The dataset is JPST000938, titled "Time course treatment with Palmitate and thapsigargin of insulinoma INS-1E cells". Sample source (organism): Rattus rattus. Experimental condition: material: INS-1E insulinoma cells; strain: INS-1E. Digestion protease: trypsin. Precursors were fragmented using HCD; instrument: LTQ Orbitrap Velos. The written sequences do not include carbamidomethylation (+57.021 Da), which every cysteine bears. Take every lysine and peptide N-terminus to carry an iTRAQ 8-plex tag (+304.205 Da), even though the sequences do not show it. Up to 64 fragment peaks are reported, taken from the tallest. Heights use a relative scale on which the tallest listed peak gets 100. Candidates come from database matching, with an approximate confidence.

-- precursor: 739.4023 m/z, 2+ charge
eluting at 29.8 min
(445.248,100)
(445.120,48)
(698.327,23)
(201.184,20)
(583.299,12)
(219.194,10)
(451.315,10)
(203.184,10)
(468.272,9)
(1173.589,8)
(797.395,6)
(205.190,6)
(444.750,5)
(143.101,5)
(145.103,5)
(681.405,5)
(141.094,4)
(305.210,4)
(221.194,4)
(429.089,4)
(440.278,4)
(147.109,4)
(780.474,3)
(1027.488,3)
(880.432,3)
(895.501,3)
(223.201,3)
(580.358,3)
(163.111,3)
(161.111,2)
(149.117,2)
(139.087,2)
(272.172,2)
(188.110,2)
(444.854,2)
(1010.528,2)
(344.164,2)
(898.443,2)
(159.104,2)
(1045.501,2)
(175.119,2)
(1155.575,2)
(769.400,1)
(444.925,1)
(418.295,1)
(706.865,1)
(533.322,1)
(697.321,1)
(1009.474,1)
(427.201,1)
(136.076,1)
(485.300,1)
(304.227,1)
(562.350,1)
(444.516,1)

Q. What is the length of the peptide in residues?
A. Residue count: 7.

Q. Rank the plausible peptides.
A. YDDVTEK (0.99)

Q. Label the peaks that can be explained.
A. 698.33 [b3+]; 583.30 [b2+]; 451.32 [y1+]; 468.27 [b1+]; 797.40 [b4+]; 681.41 [y3+]; 305.21 [intact tag]; 440.28 [a1+]; 780.47 [y4+]; 1027.49 [b6+]; 880.43 [b5-H2O+]; 895.50 [y5+]; 580.36 [y2+]; 1010.53 [y6+]; 898.44 [b5+]; 769.40 [a4+]; 1009.47 [b6-H2O+]; 136.08 [Imm-Y]; 562.35 [y2-H2O+]

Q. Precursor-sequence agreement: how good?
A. The error is -1.4 ppm, given a calculated m/z of 739.4034.

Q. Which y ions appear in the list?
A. y1, y2, y3, y4, y5 and y6.

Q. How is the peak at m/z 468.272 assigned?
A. m/z: 468.272 | Ion: b1+ | Description: the first residue (Y), charge 1+